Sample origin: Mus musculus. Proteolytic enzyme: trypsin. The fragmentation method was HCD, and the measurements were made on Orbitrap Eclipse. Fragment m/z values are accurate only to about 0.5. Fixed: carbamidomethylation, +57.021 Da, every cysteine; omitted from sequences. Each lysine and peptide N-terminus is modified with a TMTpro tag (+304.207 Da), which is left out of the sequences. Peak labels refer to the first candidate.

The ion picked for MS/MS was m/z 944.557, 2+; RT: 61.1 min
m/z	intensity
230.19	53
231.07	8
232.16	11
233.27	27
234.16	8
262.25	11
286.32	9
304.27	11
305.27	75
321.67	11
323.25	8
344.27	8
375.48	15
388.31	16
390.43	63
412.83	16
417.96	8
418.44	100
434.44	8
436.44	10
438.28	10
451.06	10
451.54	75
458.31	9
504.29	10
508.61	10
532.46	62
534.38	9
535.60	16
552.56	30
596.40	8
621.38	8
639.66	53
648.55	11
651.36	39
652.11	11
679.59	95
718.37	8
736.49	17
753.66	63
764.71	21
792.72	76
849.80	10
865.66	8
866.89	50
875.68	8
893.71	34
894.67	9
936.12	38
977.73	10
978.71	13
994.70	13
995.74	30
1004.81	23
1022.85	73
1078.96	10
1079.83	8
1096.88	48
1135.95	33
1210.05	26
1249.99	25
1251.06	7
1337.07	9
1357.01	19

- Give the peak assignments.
  - 451.54: y1 +K
- 552.56: y2 +T
- 639.66: y3 +S
- 753.66: y4 +N
- 866.89: y5 +L
- 995.74: y6 +E
- 1096.88: y7 +T
- 1210.05: y8 +L
- 1357.01: y9 +F
- 418.44: b1 +I
- 532.46: b2 +N
- 679.59: b3 +F
- 792.72: b4 +L
- 893.71: b5 +T
- 1022.85: b6 +E
- 1135.95: b7 +L
- 1249.99: b8 +N
- 1337.07: b9 +S
- 535.60: y2-NH3
- 621.38: y3-H2O
- 849.80: y5-NH3
- 977.73: y6-H2O
- 978.71: y6-NH3
- 596.40: y8-H2O²⁺
- 875.68: b5-H2O
- 1004.81: b6-H2O
- 390.43: a1
- 764.71: a4
- 894.67: b5 M+1
- 1251.06: b8 M+1

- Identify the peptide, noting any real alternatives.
  INFLTELNSTK (prob. 99%)